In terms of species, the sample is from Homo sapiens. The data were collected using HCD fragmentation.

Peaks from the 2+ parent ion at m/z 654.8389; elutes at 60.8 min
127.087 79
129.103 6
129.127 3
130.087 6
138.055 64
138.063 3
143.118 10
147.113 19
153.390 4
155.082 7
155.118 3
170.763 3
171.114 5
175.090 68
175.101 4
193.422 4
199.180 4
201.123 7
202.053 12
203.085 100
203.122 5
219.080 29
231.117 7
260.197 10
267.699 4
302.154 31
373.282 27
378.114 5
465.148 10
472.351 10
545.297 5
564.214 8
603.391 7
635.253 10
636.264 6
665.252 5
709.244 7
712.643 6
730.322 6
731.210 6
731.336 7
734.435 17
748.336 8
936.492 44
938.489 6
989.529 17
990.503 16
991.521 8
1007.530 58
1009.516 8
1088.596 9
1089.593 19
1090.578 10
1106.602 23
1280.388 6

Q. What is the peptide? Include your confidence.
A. {"AMVASDMMVLLK": "99%"}

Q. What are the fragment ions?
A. {"203.085": "b2", "175.090": "a2", "1007.530": "y9", "936.492": "y8", "302.154": "b3", "373.282": "y3", "1106.602": "y10", "147.113": "y1", "734.435": "y6", "990.503": "y9-NH3", "143.118": "internal VA-CO", "472.351": "y4", "465.148": "internal SDMM", "260.197": "y2", "1088.596": "y10-H2O", "603.391": "y5", "231.117": "internal MV", "129.103": "y1-H2O", "130.087": "y1-NH3", "171.114": "internal VA", "203.122": "internal MV-CO", "378.114": "internal DMM"}